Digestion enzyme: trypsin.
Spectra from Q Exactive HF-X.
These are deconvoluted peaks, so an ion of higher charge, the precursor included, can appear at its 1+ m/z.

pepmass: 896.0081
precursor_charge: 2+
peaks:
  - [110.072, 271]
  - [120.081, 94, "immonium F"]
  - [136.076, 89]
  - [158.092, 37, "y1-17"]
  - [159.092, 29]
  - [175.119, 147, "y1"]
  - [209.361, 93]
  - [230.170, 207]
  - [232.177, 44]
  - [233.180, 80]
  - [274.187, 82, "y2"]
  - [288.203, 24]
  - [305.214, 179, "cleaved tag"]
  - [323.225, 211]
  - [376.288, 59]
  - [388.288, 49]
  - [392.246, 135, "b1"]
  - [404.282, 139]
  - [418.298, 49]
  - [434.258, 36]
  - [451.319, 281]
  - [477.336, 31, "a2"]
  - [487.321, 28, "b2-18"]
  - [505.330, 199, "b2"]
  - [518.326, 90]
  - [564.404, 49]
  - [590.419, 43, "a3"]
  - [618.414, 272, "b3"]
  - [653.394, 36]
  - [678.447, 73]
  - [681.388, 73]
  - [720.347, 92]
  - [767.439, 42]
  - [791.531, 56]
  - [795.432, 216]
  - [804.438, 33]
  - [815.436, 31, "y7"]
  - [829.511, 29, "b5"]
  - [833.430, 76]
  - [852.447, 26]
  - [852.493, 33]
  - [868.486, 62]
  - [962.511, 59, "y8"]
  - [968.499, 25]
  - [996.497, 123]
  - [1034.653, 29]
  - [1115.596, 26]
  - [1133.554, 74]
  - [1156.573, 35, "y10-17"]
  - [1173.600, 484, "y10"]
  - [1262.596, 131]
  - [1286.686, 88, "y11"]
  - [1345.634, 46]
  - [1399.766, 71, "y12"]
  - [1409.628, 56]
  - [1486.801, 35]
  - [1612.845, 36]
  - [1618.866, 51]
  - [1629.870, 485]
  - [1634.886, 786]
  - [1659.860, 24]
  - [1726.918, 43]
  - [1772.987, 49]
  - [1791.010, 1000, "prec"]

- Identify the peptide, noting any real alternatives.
  [TMTpro]-SLLPNFNLQGEVR
Probability correct: 0.99